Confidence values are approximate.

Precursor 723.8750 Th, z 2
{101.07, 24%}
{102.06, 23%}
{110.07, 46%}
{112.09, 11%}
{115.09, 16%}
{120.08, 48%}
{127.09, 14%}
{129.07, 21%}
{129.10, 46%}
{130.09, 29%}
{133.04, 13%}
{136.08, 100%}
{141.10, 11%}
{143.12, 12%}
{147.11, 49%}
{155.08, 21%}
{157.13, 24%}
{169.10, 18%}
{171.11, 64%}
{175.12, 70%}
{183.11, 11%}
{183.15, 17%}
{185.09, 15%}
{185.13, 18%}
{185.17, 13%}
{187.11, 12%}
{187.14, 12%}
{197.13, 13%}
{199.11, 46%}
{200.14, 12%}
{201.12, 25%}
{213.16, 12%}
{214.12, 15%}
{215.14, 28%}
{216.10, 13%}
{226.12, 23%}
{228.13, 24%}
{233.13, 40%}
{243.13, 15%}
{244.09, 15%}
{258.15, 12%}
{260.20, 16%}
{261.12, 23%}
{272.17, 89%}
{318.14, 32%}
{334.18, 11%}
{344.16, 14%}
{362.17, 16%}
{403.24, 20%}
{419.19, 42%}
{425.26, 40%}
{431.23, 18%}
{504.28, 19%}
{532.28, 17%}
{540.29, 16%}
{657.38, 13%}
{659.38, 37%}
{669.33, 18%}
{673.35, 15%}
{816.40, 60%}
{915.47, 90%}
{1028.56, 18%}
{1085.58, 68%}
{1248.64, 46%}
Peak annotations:
* 175.12 = y_1
* 425.26 = y_3
* 540.29 = y_4
* 669.33 = y_5
* 816.40 = y_6
* 915.47 = y_7
* 1028.56 = y_8
* 1085.58 = y_9
* 1248.64 = y_10
* 673.35 = y_11++
* 199.11 = b_2
* 362.17 = b_3
* 419.19 = b_4
* 532.28 = b_5
* 344.16 = b_3-H2O
* 171.11 = a_2
* 334.18 = a_3
* 504.28 = a_5
* 185.17 = int(IV-CO)
* 213.16 = int(IV)
* 233.13 = int(PY-CO)
* 261.12 = int(PY)
* 318.14 = int(PYG)
* 431.23 = int(PYGI)
* 102.06 = E immonium
* 110.07 = H immonium
* 112.09 = R-NH3 immonium
* 120.08 = F immonium
* 136.08 = Y immonium
Candidates:
#1 TPYGIVFEDIHR (prob. 0.99)
PTMs: none
Error: +3.5 ppm
Intensity explained: 58%
Source protein: Peptidase M16 N-terminal domain-containing protein (ucr-2.3, Q9TZ33)
Order not fixed by the main ion series: I10-H11

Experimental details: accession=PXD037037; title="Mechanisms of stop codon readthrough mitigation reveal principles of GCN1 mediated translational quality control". Species in the dataset: Caenorhabditis elegans and Homo sapiens. Protease: trypsin. The peptide ions were fragmented by HCD; the mass spectrometer was Q Exactive HF.